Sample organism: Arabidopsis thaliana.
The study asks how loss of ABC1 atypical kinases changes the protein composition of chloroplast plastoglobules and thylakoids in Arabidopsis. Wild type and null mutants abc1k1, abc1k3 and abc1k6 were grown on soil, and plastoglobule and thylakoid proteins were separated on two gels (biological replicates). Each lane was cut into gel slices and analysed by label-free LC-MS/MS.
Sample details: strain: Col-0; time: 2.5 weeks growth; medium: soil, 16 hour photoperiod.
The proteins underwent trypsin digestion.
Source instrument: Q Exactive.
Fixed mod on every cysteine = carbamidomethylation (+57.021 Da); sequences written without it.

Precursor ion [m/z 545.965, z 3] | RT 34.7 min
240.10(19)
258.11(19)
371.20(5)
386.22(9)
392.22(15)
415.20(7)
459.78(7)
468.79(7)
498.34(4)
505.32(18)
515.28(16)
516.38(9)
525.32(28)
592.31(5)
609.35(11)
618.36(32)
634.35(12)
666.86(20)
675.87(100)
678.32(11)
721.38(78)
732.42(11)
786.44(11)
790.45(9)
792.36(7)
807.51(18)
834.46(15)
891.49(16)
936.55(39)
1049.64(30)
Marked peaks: 807.51 y6, 936.55 y7, 468.79 y7^2, 1049.64 y8, 525.32 y8^2, 618.36 y9^2, 675.87 y10^2, 732.42 y11^2, 498.34 y4-18, 459.78 y7-18^2, 666.86 y10-18^2, 415.20 internal IDW
Interpretation: DGIDWLEYKKQLK
Confidence in the match: firm, 99%
Alternatives: none
Modified residues: none
Share of listed intensity explained: 52%
Observed mass: 1634.873 Da